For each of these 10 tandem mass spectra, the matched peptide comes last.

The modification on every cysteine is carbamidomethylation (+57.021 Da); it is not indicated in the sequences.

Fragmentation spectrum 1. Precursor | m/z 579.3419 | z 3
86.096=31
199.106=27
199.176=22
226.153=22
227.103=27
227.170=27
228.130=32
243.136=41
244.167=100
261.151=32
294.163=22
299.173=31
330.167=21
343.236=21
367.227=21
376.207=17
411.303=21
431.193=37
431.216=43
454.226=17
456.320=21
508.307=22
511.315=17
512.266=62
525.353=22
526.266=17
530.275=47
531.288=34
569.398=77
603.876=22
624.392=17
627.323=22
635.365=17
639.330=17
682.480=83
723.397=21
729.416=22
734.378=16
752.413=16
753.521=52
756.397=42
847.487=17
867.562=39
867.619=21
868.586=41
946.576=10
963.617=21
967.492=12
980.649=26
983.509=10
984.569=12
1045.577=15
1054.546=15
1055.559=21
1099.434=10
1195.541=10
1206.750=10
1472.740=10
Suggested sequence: TSLEVPEINALLLVPK (0.99)
Ions assigned: 86.096 -> imm. L/I, 199.106 -> internal PE-CO, 226.153 -> y2-H2O, 227.103 -> internal PE, 243.136 -> internal LE, 244.167 -> y2, 299.173 -> internal INA, 330.167 -> internal SLE, 343.236 -> y3, 431.216 -> b4, 454.226 -> internal PEIN, 456.320 -> y4, 512.266 -> b5-H2O, 530.275 -> b5, 569.398 -> y5, 603.876 -> y11++, 627.323 -> b6, 682.480 -> y6, 753.521 -> y7, 867.562 -> y8, 963.617 -> y9-NH3, 980.649 -> y9, 983.509 -> b9, 1054.546 -> b10, 1206.750 -> y11

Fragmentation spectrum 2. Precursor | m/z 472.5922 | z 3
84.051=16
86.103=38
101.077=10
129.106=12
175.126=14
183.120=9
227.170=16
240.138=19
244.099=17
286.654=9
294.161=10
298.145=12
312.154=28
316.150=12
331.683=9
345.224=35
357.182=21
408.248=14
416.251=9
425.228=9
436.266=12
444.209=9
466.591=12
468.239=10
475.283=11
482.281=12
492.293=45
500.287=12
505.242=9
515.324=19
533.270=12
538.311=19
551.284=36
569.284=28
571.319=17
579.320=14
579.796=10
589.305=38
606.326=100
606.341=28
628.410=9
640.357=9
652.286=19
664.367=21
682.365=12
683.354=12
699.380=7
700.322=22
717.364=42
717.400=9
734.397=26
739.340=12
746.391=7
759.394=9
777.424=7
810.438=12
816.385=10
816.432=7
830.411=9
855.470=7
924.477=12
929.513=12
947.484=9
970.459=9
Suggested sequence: EKPVDLQNFGLR (0.90)
Ions assigned: 240.138 -> b2-H2O, 312.154 -> internal PVD, 345.224 -> y3, 466.591 -> precursor-H2O+++, 492.293 -> y4, 551.284 -> b5-H2O, 569.284 -> b5, 589.305 -> y5-NH3, 606.341 -> y5, 664.367 -> b6-H2O, 682.365 -> b6, 717.364 -> y6-NH3, 734.397 -> y6, 810.438 -> b7, 924.477 -> b8

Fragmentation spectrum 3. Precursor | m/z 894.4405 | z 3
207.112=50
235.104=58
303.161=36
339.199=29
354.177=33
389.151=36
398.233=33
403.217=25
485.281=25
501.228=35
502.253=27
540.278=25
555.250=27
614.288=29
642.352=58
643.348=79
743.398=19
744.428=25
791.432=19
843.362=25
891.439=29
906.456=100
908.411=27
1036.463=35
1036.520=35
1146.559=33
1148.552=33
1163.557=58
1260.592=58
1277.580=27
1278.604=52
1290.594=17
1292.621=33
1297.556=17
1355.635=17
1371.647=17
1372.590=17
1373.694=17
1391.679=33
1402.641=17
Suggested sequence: SFLTALCDVGNLINQEYTPQIER (0.90)
Ions assigned: 207.112 -> a2, 235.104 -> b2, 339.199 -> internal PQI, 398.233 -> internal GNLI, 502.253 -> b5-H2O, 642.352 -> y5, 743.398 -> y6, 906.456 -> y7, 908.411 -> b8, 1163.557 -> y9

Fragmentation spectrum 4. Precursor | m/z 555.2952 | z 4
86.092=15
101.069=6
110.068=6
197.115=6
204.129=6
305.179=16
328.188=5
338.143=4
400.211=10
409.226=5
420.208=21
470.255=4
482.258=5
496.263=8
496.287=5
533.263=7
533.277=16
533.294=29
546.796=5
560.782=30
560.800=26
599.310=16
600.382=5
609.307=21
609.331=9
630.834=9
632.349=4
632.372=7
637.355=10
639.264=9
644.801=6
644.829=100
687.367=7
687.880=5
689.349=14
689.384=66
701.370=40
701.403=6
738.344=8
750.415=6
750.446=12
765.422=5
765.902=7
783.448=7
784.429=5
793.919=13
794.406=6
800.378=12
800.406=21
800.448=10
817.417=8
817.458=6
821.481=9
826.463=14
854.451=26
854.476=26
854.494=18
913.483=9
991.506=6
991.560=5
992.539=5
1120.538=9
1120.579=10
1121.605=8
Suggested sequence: RLEAELAAHEPAIQGVLDTGK (0.99)
Ions assigned: 110.068 -> imm. H, 305.179 -> y3, 328.188 -> internal VLD, 400.211 -> y8-H2O++, 409.226 -> y8++, 420.208 -> y4, 496.263 -> b9++, 533.294 -> y5, 560.800 -> b10++, 599.310 -> b5, 609.307 -> b11++, 632.372 -> y6, 644.829 -> b12++, 689.384 -> y7, 701.370 -> b13++, 765.422 -> b14++, 783.448 -> b7, 793.919 -> b15++, 800.406 -> y8-NH3, 854.476 -> b8, 913.483 -> y9-NH3, 1120.579 -> b10

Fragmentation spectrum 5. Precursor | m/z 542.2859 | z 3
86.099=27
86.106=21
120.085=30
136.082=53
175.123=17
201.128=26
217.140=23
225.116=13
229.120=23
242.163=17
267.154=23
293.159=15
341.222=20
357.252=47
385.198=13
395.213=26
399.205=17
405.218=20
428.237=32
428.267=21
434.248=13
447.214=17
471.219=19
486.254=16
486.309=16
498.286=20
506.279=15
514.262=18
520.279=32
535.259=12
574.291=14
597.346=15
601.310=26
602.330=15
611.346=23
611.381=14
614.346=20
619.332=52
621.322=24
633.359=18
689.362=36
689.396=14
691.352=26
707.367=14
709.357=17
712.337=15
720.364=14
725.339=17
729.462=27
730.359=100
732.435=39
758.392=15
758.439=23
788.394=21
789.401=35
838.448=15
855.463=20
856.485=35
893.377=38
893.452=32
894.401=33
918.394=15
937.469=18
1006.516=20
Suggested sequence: YKVEVLYEDEPLK (0.95)
Ions assigned: 86.099 -> imm. L/I, 357.252 -> y3, 447.214 -> y7++, 520.279 -> b4, 602.330 -> b5-NH3, 730.359 -> y6, 732.435 -> b6, 1006.516 -> y8

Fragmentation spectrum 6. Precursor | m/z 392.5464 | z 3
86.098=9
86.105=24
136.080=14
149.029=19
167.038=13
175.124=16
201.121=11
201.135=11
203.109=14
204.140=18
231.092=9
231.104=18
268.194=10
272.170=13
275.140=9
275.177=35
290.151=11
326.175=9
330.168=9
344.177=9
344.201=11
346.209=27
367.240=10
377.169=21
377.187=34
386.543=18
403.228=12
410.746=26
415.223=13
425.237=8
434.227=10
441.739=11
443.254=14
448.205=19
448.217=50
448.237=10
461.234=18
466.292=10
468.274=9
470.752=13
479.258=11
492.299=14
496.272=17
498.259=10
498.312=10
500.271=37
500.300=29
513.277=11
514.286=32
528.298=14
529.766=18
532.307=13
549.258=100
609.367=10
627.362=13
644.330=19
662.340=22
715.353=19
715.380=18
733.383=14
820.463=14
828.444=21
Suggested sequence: VTELALTASDR (0.99)
Ions assigned: 86.098 -> imm. L/I, 201.121 -> b2, 275.140 -> y5++, 290.151 -> y2, 330.168 -> b3, 386.543 -> precursor-H2O+++, 415.223 -> y8-NH3++, 425.237 -> b4-H2O, 443.254 -> b4, 448.217 -> y4, 479.258 -> y9-H2O++, 496.272 -> b5-H2O, 514.286 -> b5, 549.258 -> y5, 609.367 -> b6-H2O, 627.362 -> b6, 644.330 -> y6-H2O, 662.340 -> y6, 715.380 -> y7-H2O, 733.383 -> y7, 828.444 -> y8-H2O

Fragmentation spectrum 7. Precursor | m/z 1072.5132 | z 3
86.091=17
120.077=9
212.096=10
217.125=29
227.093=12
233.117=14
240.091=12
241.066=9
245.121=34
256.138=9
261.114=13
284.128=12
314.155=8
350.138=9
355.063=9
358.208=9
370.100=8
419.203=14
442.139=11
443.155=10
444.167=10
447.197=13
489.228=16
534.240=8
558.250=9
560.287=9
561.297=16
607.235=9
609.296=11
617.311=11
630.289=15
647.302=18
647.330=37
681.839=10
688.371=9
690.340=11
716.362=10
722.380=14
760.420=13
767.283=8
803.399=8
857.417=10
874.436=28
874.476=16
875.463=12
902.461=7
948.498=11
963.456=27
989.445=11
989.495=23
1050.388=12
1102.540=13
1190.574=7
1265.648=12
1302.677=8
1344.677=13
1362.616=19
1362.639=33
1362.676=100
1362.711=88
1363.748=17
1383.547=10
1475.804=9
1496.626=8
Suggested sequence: EQSDFCPWYIGLPFIPYLDNLPNFNR (0.90)
Ions assigned: 419.203 -> y3-NH3, 444.167 -> internal CPW, 560.287 -> internal PWYI, 607.235 -> b5, 630.289 -> y5-NH3, 647.330 -> y5, 681.839 -> y11++, 716.362 -> internal PYLDNL, 760.420 -> y6, 803.399 -> y13-NH3++, 857.417 -> y7-NH3, 874.436 -> y7, 989.495 -> y8, 1050.388 -> b8, 1265.648 -> y10, 1344.677 -> y11-H2O, 1362.676 -> y11, 1383.547 -> b11, 1496.626 -> b12

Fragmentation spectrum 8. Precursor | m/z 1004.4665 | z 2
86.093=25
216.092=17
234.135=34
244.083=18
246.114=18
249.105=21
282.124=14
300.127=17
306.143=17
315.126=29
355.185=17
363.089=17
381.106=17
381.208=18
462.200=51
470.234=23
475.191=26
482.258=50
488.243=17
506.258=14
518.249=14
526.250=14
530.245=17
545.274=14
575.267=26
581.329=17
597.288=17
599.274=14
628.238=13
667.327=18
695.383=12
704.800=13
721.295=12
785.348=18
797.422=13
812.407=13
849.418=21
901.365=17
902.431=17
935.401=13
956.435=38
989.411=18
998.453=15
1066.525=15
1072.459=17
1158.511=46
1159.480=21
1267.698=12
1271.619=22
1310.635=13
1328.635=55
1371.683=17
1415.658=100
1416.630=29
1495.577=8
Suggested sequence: SSGTFLSGLSDCTNVTFSK (0.90)
Ions assigned: 306.143 -> internal GTF, 315.126 -> b4-H2O, 381.208 -> y3, 462.200 -> b5-H2O, 482.258 -> y4, 581.329 -> y5, 695.383 -> y6, 956.435 -> y8, 1158.511 -> y10, 1328.635 -> y12, 1415.658 -> y13

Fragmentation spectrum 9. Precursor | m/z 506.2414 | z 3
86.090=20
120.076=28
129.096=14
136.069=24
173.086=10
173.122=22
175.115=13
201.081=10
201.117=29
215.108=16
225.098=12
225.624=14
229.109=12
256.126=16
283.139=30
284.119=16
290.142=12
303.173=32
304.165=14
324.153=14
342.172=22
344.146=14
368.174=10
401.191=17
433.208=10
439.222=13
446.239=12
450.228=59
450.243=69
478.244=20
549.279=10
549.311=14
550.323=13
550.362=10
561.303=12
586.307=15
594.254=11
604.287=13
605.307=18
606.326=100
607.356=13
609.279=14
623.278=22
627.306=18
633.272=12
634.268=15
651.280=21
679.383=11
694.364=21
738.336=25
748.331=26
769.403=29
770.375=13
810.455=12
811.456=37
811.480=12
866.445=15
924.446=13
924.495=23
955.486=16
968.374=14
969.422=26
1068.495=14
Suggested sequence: FYGPEGPYGVFAGR (0.99)
Ions assigned: 175.115 -> y1, 225.624 -> y4++, 283.139 -> a2, 303.173 -> y3, 304.165 -> internal GVF, 433.208 -> y4-NH3, 450.243 -> y4, 549.311 -> y5, 594.254 -> b5, 606.326 -> y6, 623.278 -> a6, 633.272 -> b6-H2O, 651.280 -> b6, 748.331 -> b7, 769.403 -> y7, 866.445 -> y8

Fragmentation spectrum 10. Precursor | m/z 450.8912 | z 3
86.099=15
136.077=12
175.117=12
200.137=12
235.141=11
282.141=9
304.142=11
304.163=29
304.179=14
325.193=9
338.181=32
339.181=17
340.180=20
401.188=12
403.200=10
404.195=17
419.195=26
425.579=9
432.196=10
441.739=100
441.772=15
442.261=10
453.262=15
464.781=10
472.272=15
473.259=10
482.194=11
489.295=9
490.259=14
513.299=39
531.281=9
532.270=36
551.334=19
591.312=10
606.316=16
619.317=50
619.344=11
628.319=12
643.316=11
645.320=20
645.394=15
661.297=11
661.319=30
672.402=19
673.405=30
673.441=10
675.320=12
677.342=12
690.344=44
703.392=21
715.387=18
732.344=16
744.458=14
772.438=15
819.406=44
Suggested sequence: RFVSEAELDER (0.99)
Ions assigned: 86.099 -> imm. L/I, 175.117 -> y1, 304.163 -> y2, 304.179 -> b2, 419.195 -> y3, 472.272 -> b4-H2O, 473.259 -> b4-NH3, 532.270 -> y4, 619.317 -> b5, 643.316 -> y5-H2O, 661.319 -> y5, 690.344 -> b6, 732.344 -> y6, 819.406 -> b7

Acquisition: The sample was taken from Homo sapiens. The sample was digested using trypsin. Spectra were acquired on TripleTOF 5600.